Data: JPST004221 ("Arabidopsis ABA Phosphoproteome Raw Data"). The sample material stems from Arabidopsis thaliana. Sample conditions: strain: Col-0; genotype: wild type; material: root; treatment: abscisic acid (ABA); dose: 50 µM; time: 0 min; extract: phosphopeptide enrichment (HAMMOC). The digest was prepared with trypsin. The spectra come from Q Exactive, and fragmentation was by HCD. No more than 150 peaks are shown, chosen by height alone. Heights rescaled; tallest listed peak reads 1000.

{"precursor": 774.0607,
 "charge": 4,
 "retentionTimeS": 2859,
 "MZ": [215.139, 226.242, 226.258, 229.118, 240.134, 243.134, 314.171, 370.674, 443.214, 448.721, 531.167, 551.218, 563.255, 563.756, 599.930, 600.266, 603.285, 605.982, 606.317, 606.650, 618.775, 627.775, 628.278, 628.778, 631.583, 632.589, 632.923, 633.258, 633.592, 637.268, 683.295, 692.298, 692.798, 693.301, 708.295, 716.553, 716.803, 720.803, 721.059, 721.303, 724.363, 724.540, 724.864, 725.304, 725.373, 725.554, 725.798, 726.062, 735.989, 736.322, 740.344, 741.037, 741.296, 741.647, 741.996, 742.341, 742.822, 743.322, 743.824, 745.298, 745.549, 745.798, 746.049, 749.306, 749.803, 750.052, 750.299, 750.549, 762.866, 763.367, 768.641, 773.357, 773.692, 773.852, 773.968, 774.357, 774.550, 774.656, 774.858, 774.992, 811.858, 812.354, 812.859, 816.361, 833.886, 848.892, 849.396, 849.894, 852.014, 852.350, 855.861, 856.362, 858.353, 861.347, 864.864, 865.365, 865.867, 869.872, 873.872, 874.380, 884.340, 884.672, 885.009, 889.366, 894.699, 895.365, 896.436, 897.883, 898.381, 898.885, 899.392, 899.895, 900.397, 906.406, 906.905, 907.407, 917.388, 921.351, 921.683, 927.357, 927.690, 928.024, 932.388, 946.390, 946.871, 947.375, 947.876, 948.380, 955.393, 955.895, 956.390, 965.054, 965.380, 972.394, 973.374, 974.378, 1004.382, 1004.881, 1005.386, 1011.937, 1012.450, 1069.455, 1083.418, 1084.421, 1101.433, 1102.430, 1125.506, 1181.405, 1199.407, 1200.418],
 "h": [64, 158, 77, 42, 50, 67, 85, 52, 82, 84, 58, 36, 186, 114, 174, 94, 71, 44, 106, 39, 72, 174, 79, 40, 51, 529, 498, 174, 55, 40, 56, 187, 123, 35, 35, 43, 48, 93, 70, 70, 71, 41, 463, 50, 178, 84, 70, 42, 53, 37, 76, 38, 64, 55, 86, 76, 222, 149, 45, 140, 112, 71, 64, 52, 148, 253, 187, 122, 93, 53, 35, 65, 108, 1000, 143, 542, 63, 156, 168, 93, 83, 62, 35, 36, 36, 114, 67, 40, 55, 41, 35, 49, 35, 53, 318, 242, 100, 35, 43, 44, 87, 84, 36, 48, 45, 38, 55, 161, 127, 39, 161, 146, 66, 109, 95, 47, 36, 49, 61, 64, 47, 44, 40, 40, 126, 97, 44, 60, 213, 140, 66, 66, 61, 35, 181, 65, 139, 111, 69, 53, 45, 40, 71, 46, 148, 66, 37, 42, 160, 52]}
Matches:
1. AEIEGGDGEDLDGDGS[Phospho]GS[Phospho]EEEKEERPVK (confidence 90%)
Chemical formula: C117H187N33O61P2
Intensity explained: 17%
Neutral mass: 3092.214 Da
Assignments: 314.171 b3+ | 443.214 b4+ | 631.583 y16+++ | 811.858 y14-H3PO4++ | 812.354 y14-H3PO4++ isotope | 812.859 y14-H3PO4++ 2nd isotope | 858.353 b9+ | 884.340 y24+++ | 884.672 y24+++ isotope | 885.009 y24+++ 2nd isotope | 897.883 y16-H3PO4++ | 898.381 y16-H3PO4++ isotope | 898.885 y16-H3PO4++ 2nd isotope | 927.357 y25+++ | 927.690 y25+++ isotope | 928.024 y25+++ 2nd isotope | 946.871 y16++ | 947.375 y16++ isotope | 947.876 y16++ 2nd isotope | 948.380 y16++ 3rd isotope | 955.393 y17-H3PO4++ | 955.895 y17-H3PO4++ isotope | 956.390 y17-H3PO4++ 2nd isotope | 965.054 y26+++ | 965.380 y26+++ isotope | 973.374 b10+ | 974.378 b10+ isotope | 1004.382 y17++ | 1004.881 y17++ isotope | 1005.386 y17++ 2nd isotope | 1011.937 y18-H3PO4++ | 1069.455 y19-H3PO4++